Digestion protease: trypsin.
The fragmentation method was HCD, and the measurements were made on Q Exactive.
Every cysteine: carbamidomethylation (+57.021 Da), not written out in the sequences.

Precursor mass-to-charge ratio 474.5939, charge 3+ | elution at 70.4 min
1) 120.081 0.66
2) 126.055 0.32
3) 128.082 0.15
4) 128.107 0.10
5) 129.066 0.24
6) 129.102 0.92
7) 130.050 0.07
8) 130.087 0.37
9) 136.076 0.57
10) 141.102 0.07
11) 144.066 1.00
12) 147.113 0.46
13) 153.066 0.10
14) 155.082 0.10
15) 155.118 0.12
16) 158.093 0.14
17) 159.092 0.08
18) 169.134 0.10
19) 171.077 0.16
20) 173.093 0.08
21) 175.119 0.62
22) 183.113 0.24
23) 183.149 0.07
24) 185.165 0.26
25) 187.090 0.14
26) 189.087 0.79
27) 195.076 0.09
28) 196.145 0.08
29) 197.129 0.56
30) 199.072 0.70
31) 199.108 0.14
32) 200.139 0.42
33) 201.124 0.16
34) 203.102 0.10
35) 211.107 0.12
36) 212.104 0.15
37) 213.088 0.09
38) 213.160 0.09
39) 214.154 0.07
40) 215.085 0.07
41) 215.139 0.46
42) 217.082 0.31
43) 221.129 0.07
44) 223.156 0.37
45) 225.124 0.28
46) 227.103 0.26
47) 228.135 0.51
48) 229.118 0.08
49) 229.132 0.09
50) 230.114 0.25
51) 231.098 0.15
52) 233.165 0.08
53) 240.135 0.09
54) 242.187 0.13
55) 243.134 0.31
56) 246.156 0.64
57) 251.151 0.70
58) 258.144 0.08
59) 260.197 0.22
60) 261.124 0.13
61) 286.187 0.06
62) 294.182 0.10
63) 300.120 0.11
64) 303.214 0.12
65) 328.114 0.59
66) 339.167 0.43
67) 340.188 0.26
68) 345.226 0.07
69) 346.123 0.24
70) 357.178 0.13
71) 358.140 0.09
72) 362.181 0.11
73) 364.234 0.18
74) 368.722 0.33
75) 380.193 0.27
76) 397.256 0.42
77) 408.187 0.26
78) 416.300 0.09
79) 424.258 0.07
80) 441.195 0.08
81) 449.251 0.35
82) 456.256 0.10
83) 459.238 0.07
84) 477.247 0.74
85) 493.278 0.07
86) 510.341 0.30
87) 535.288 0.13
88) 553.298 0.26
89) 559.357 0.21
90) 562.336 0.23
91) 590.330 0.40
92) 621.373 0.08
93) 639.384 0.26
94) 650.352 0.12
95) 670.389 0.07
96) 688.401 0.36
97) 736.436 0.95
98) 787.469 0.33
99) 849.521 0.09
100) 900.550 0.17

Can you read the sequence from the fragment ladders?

With m/z 474.5939 and charge 3+, the precursor has a neutral mass of 1420.760 Da.

y ladder, read from the C-terminal end, beginning with water plus a proton (19.018):
y1 147.113: +128.095 = K
y2 260.197: +113.084 = L/I
y3 397.256: +137.059 = H
y4 510.341: +113.085 = L/I
y5 639.384: +129.043 = E
y6 736.436: +97.052 = P
y7 849.521: +113.085 = L/I
Last y ion to whole peptide (MH+): 572.25 = unidentified residues

The b-ion series, read from the N-terminus, with a start of 1.007 (one proton):
b2 217.082: +216.075 = possibly D + T, or E + S (order not shown)
b3 346.123: +129.041 = E

The complement of y 849.521 lies 227.13 from b 346.123: possibly A + R, or L/I + N, or Q + V (order not shown)

Result: [216.075]E[227.13]LPELHLK, incomplete where a mass is shown. L stands for leucine or isoleucine, which have the same mass.

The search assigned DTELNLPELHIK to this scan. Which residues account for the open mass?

Gap 216.075 -> DT (216.075)
Gap 227.13 -> LN (227.127)
Peptide mass: 1420.756 Da (calculated).

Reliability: near certain, 99%
Fragment matches: 147.113 [y1] | 260.197 [y2] | 397.256 [y3] | 510.341 [y4] | 639.384 [y5] | 736.436 [y6] | 368.722 [y6++] | 849.521 [y7] | 217.082 [b2] | 346.123 [b3] | 129.102 [y1-H2O] | 130.087 [y1-NH3] | 242.187 [y2-H2O] | 621.373 [y5-H2O] | 199.072 [b2-H2O] | 328.114 [b3-H2O] | 441.195 [b4-H2O] | 189.087 [a2] | 339.167 [internal-ELN-H2O] | 340.188 [internal-LPE] | 357.178 [internal-ELN] | 362.181 [internal-ELH-H2O] | 364.234 [internal-LHI] | 380.193 [internal-ELH] | 477.247 [internal-PELH] | 493.278 [internal-ELHI] | 590.330 [internal-PELHI]